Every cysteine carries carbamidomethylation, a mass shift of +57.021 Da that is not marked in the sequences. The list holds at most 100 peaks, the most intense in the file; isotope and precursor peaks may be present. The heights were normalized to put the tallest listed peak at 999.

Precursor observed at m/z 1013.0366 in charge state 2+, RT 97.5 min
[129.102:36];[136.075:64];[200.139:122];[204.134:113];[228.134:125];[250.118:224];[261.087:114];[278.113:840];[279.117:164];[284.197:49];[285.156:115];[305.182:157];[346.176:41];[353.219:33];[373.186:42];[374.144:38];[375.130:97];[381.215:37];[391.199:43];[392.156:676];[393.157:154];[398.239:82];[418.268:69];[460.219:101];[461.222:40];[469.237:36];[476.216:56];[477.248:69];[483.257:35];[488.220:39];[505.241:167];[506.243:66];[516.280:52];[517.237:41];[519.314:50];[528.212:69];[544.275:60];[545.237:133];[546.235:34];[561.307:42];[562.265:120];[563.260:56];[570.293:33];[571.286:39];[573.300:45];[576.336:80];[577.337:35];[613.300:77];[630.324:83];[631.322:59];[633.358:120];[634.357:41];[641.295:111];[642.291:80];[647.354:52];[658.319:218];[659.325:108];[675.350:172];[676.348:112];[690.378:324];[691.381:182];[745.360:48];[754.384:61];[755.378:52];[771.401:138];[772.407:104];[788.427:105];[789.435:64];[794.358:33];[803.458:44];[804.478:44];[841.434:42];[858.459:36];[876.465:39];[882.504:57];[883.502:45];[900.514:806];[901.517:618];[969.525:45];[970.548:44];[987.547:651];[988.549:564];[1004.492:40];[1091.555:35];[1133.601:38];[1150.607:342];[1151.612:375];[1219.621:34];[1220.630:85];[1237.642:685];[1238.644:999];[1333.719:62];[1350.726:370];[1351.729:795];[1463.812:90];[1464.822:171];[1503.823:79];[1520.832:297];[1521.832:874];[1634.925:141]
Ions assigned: 204.134 = y2 | 305.182 = y3 | 418.268 = y4 | 519.314 = y5 | 576.336 = y6 | 633.358 = y7 | 690.378 = y8 | 803.458 = y9 | 900.514 = y10 | 987.547 = y11 | 1150.607 = y12 | 1237.642 = y13 | 1350.726 = y14 | 1463.812 = y15 | 1520.832 = y16 | 278.113 = b2 | 392.156 = b3 | 505.241 = b4 | 562.265 = b5 | 675.350 = b6 | 788.427 = b7 | 129.102 = y1-H2O | 882.504 = y10-H2O | 1219.621 = y13-H2O | 261.087 = b2-NH3 | 374.144 = b3-H2O | 375.130 = b3-NH3 | 545.237 = b5-NH3 | 658.319 = b6-NH3 | 771.401 = b7-NH3 | 250.118 = a2 | 477.248 = a4 | 647.354 = a6 | 200.139 = internal NI-CO | 228.134 = internal NI | 284.197 = internal IGL | 285.156 = internal NIG | 391.199 = internal YNI | 398.239 = internal NIGL | 483.257 = internal PLGGGT | 136.075 = imm. Y | 279.117 = b2 13C | 393.157 = b3 13C | 506.243 = b4 13C | 546.235 = b5-NH3 13C | 577.337 = y6 13C | 634.357 = y7 13C | 659.325 = b6-NH3 13C | 676.348 = b6 13C | 691.381 = y8 13C | 772.407 = b7-NH3 13C | 789.435 = b7 13C | 883.502 = y10-H2O 13C | 901.517 = y10 13C | 988.549 = y11 13C | 1151.612 = y12 13C | 1238.644 = y13 13C
Putative peptide: NYNIGLLSYSPLGGGTLTGK
Probability: 0.99
Modified residues: none | Formula: C91H145N23O29 | Calculated mass: 2024.0579 Da | Precursor error: +0.4 ppm | Cleavages seen: 17 of 19 | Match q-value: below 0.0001 | Residues whose order the peaks leave open: N1-Y2, G19-K20

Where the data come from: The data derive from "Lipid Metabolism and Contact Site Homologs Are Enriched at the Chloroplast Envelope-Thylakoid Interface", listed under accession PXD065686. Sampled organism(s): Lathyrus oleraceus. Sample details: material: chloroplast membrane fraction; extract: sucrose gradient membrane fraction, in-gel tryptic digest. Proteins were digested with trypsin. Data acquired on Orbitrap Eclipse.